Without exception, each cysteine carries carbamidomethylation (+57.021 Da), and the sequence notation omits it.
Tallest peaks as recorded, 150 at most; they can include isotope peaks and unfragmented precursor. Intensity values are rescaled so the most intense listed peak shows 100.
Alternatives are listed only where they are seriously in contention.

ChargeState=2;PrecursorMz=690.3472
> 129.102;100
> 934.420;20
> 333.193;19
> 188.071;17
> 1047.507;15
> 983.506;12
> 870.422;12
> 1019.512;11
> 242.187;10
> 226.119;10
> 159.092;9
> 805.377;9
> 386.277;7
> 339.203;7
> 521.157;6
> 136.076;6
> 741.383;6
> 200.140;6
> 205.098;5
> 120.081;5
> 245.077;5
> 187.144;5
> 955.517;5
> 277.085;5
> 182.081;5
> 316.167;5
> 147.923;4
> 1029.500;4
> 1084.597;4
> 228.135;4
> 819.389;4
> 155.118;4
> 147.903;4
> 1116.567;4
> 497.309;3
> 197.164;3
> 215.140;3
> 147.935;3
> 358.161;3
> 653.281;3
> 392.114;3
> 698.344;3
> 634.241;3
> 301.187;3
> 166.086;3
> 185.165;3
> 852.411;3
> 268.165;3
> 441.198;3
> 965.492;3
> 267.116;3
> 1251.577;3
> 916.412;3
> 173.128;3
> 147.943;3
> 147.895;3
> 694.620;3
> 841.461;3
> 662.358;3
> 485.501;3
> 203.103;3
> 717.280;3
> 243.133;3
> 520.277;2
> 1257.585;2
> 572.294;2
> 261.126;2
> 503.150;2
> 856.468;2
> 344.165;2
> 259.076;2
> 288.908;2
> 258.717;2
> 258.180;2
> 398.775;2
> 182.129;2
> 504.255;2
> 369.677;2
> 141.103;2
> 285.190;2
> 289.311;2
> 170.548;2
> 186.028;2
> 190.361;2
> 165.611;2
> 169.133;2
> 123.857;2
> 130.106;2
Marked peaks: 205.098 y1 +W | 333.193 y2 +K | 819.389 y6 | 200.140 b2 +KA | 301.187 b3 +T | 805.377 b7 | 934.420 b8 +E | 1047.507 b9 +L | 316.167 y2-17 | 182.129 b2-18 | 497.309 b5-64 | 741.383 b7-64 | 870.422 b8-64 | 916.412 b8-18 | 983.506 b9-64 | 1029.500 b9-18 | 1019.512 a9 | 358.161 int DEL | 392.114 int M(+15.99)ED | 521.157 int M(+15.99)EDE | 159.092 immonium W
Suggested sequence: KATIM(+15.99)EDELKW 99%
Chemical formula: C61H98N14O20S | Calculated mass: 1378.6803 Da | Matched intensity: 33% | Observed mass: 1378.680 Da | Residues the ladder does not order: K1-A2, I4-M5, E6-D7

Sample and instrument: The material is from Caenorhabditis elegans. Conditions of this sample: strain: syp-4::ha(ie29); gfp::cosa-1(meIs8); genotype: HA-tagged SYP-4, GFP-tagged COSA-1; material: meiotic nuclei from germline; time: young adult (48 hours after L1); medium: peptone-enriched nematode growth medium with E. coli OP50; treatment: bait: anti-HA antibody (SYP-4::HA); extract: anti-HA immunoprecipitation, in-gel digestion. enzyme=chymotrypsin.